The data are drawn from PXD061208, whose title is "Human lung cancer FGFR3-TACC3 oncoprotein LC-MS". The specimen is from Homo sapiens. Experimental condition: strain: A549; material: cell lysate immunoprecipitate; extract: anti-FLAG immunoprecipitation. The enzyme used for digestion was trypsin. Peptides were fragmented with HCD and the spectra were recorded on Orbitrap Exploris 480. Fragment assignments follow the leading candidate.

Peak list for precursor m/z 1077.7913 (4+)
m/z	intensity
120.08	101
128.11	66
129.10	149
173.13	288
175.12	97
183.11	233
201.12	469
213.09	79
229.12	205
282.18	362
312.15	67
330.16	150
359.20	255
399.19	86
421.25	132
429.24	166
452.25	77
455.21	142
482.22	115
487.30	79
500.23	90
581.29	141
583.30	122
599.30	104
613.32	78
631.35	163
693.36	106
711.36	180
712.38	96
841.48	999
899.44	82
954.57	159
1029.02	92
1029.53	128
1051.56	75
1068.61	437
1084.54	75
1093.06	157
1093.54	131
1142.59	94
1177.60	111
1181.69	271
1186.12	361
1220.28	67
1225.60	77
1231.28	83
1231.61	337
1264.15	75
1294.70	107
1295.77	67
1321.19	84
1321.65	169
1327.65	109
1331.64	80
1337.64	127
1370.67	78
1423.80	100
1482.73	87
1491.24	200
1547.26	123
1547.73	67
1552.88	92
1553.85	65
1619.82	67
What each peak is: 175.12 = y1 +R; 359.20 = y3 +PS; 487.30 = y4 +K; 631.35 = y6 +GS; 841.48 = y8 +PI; 421.25 = y8^2+; 954.57 = y9 +L; 1068.61 = y10 +N; 1181.69 = y11 +I; 1423.80 = y13 +EI; 1552.88 = y14 +E; 1029.02 = y18^2+; 1093.06 = y19^2+ +Q; 1142.59 = y20^2+ +V; 1186.12 = y21^2+ +S; 1264.15 = y23^2+ +GV; 1321.19 = y24^2+ +N; 1491.24 = y27^2+ +PNE; 1231.28 = y33^3+; 201.12 = b2 +VT; 429.24 = b4 +VE; 1327.65 = b12; 1084.54 = y19-NH3^2+; 1177.60 = y21-NH3^2+; 1482.73 = y27-NH3^2+; 183.11 = b2-H2O; 282.18 = b3-H2O; 599.30 = b6-H2O; 173.13 = a2; 213.09 = int PD; 229.12 = int VE; 312.15 = int TVE-H2O; 330.16 = int TVE; 455.21 = int PDLE; 583.30 = int PDLEK; 711.36 = int PDLEKQ; 120.08 = imm F; 1029.53 = y18^2+ iso1; 1231.61 = y33^3+ iso1
Peptide call: VTVESTPDLEKQPNENGVSVQNENFEEIINLPIGSKPSR, secure, 99%
Monoisotopic mass: 4307.1557 Da; Bonds covered: 20 of 38; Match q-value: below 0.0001; Protein match: Ensconsin (MAP7, Q14244); Position in protein: 668-706; Species: Homo sapiens; Order not shown by the fragments: V1-T2, V3-E4, S5-T6, P7-Q12, P13-E15, G17-V18, N22-F25, E27-I28, P32-I33, G34-S35, P37-S38